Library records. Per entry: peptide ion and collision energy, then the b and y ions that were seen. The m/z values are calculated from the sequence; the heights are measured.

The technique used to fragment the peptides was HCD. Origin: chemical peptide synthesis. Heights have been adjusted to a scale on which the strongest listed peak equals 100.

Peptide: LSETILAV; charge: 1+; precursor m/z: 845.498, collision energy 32
189.123; 7 y_2 | 201.123; 26 b_2 | 302.207; 7 y_3 | 330.166; 19 b_3
431.214; 100 b_4 | 544.298; 48 b_5 | 657.382; 11 b_6 | 728.419; 6 b_7

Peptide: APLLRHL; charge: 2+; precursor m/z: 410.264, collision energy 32
132.102; 6 y_1 | 169.097; 17 b_2 | 269.161; 10 y_2 | 282.181; 3 b_3
326.219; 6 y_5++ | 344.716; 2 b_6++ | 374.745; 72 y_6++ | 425.262; 18 y_3
538.346; 82 y_4 | 551.366; 4 b_5 | 651.430; 100 y_5 | 688.425; 3 b_6
748.483; 28 y_6

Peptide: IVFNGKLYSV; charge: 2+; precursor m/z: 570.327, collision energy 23
118.086; 5 y_1 | 205.118; 16 y_2 | 213.160; 56 b_2 | 360.228; 5 b_3
368.182; 2 y_3 | 464.250; 17 y_8++ | 474.271; 2 b_4 | 511.787; 3 b_9++
513.785; 3 y_9++ | 609.361; 1 y_5 | 659.388; 1 b_6 | 666.382; 11 y_6
772.472; 3 b_7 | 780.425; 19 y_7 | 927.493; 100 y_8 | 935.535; 12 b_8
1022.567; 5 b_9 | 1026.562; 8 y_9

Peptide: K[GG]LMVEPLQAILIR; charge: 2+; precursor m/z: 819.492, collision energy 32
175.119; 10 y_1 | 288.203; 5 y_2 | 356.229; 19 b_2 | 401.287; 8 y_3
487.270; 28 b_3 | 514.371; 4 y_4 | 585.408; 5 y_5 | 586.338; 15 b_4
713.467; 5 y_6 | 715.381; 14 b_5 | 923.604; 93 y_8 | 1052.646; 64 y_9
1151.715; 56 y_10 | 1282.755; 100 y_11 | 1395.839; 17 y_12

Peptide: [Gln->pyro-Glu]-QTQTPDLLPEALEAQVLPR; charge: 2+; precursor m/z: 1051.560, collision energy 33
175.119; 9 y_1 | 213.087; 18 b_2 | 272.172; 33 y_2 | 341.146; 13 b_3
385.256; 13 y_3 | 442.193; 49 b_4 | 484.324; 4 y_4 | 611.843; 2 y_11++
612.383; 4 y_5 | 654.273; 14 b_6 | 668.385; 1 y_12++ | 683.420; 9 y_6
767.357; 10 b_7 | 812.462; 7 y_7 | 880.441; 4 b_8 | 925.547; 4 y_8
996.584; 6 y_9 | 1125.626; 2 y_10 | 1222.679; 100 y_11 | 1335.763; 17 y_12
1448.847; 3 y_13 | 1563.874; 1 y_14 | 1660.927; 8 y_15

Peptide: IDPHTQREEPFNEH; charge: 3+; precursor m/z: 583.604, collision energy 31
156.077; 100 y_1 | 229.118; 36 b_2 | 285.119; 9 y_2 | 322.145; 9 y_5++
399.162; 9 y_3 | 546.231; 18 y_4 | 593.268; 9 y_9++ | 643.283; 27 y_5
643.792; 100 y_10++ | 712.321; 50 y_11++ | 732.847; 5 b_12++ | 760.847; 100 y_12++
797.368; 14 b_13++ | 818.361; 9 y_13++

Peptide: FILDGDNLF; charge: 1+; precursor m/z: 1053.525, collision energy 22
166.086; 1 y_1 | 261.160; 5 b_2 | 374.244; 3 b_3 | 393.213; 2 y_3
489.271; 6 b_4 | 546.292; 4 b_5 | 565.262; 6 y_5 | 661.319; 18 b_6
680.289; 21 y_6 | 775.362; 32 b_7 | 793.373; 38 y_7 | 888.446; 100 b_8
906.457; 3 y_8

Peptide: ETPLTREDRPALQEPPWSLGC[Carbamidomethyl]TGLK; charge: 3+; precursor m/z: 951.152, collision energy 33
147.113; 56 y_1 | 260.197; 24 y_2 | 317.218; 48 y_3 | 418.266; 44 y_4
578.297; 16 y_5 | 608.313; 20 y_11++ | 635.318; 24 y_6 | 748.402; 20 y_7
818.918; 100 b_14++ | 835.434; 16 y_8 | 867.444; 24 b_15++ | 942.453; 40 b_8
1009.010; 24 b_17++ | 1021.514; 12 y_9 | 1052.526; 24 b_18++ | 1109.069; 20 b_19++
1118.566; 16 y_10 | 1137.579; 28 b_20++ | 1215.619; 36 y_11 | 1217.595; 20 b_21++
1296.629; 40 b_23++

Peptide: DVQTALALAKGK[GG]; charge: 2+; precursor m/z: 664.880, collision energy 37
215.103; 39 b_2 | 261.156; 24 y_1 | 318.177; 56 y_2 | 343.161; 33 b_3
444.209; 17 b_4 | 446.272; 100 y_3 | 515.246; 8 b_5 | 517.309; 73 y_4
628.330; 7 b_6 | 630.393; 53 y_5 | 699.367; 3 b_7 | 701.430; 79 y_6
814.515; 51 y_7 | 885.552; 29 y_8 | 986.599; 26 y_9 | 1114.658; 3 y_10

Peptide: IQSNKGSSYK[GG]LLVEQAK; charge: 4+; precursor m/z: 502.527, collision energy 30
147.113; 11 y_1 | 218.150; 11 y_2 | 242.150; 28 b_2 | 287.663; 3 y_5++
329.182; 8 b_3 | 346.208; 11 y_3 | 403.207; 2 b_10+++ | 431.578; 8 y_10+++
440.902; 2 b_11+++ | 443.225; 2 b_4 | 475.251; 44 y_4 | 521.816; 5 y_8++
574.320; 100 y_5 | 589.320; 5 y_15+++ | 597.320; 3 b_15+++ | 603.348; 5 y_9++
604.307; 7 b_10++ | 632.006; 4 y_16+++ | 660.849; 5 b_11++ | 687.404; 69 y_6
690.380; 3 y_11++ | 715.373; 3 b_7 | 718.891; 3 y_12++ | 782.938; 2 y_13++
800.488; 39 y_7 | 965.469; 4 b_9 | 1042.625; 4 y_8

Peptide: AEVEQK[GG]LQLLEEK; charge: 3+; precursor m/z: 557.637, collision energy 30
147.113; 20 y_1 | 201.087; 100 b_2 | 276.155; 30 y_2 | 300.155; 18 b_3
405.198; 30 y_3 | 429.198; 9 b_4 | 518.282; 50 y_4 | 557.827; 40 y_8++
621.856; 16 y_9++ | 631.366; 59 y_5 | 686.378; 12 y_10++ | 735.912; 35 y_11++
759.425; 55 y_6 | 799.394; 16 b_6 | 872.509; 35 y_7 | 1114.647; 14 y_8

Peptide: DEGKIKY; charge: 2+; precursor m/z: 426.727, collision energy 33
182.081; 100 y_1 | 245.077; 26 b_2 | 302.098; 3 b_3 | 304.692; 7 y_5++
310.176; 55 y_2 | 336.190; 3 b_6++ | 369.213; 4 y_6++ | 423.260; 17 y_3
430.193; 11 b_4 | 543.277; 24 b_5 | 551.355; 4 y_4 | 608.377; 50 y_5
671.372; 3 b_6 | 737.419; 4 y_6

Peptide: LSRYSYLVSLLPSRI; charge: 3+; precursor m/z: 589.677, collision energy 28
201.123; 5 b_2 | 236.648; 8 y_4++ | 293.190; 4 y_5++ | 375.235; 2 y_3
385.695; 2 b_6++ | 442.237; 4 b_7++ | 472.288; 100 y_4 | 491.771; 5 b_8++
535.287; 7 b_9++ | 585.372; 32 y_5 | 591.830; 2 b_10++ | 698.456; 10 y_6
770.383; 11 b_6 | 785.488; 28 y_7 | 883.467; 22 b_7 | 982.536; 10 b_8
1069.568; 8 b_9 | 1182.652; 9 b_10 | 1295.736; 1 b_11